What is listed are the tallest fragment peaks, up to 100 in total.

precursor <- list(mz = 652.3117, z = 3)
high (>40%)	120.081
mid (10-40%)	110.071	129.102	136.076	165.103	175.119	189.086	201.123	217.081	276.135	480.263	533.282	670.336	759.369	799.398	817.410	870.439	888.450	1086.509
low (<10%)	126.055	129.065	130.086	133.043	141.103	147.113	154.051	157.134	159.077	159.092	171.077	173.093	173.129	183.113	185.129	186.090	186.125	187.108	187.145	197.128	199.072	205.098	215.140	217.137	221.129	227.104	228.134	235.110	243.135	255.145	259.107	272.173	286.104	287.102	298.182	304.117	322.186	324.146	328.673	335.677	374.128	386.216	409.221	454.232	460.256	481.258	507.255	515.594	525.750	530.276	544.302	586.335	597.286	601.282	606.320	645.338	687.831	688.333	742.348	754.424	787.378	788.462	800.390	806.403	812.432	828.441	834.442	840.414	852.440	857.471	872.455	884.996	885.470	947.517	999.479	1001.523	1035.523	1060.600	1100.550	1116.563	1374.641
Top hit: FQTGFSGNDIAFHFNPR
P(correct): 99%
Formula: C90H123N25O25 | Theoretical neutral mass: 1953.9122 Da | Observed mass: 1953.913 Da | Cleavage: one end was not made by the enzyme | Stretches of unproven order: F1-Q2, T3-F5, S6-N8
Peak labels: 110.071 imm(H); 120.081 imm(F); 175.119 y1; 255.145 y2-NH3; 259.107 b2-NH3; 272.173 y2; 276.135 b2; 287.102 int. GND; 335.677 y5^2; 374.128 int. SGND; 386.216 y3; 533.282 y4; 670.336 y5; 687.831 y12^2; 688.333 y12^2 iso1; 800.390 y6-NH3; 817.410 y6; 888.450 y7; 1001.523 y8; 1116.563 y9; 1374.641 y12

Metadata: The specimen is from Homo sapiens. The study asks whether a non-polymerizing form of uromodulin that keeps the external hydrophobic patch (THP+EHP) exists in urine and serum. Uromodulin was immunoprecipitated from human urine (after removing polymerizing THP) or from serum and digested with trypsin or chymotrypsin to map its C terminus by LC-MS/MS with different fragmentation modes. The sample: material: urine; method: Orbitrap Exploris 480, FAIMS 3 compensation voltages, 180 min gradient. Peptides were produced with trypsin as the protease. Fragmented by HCD.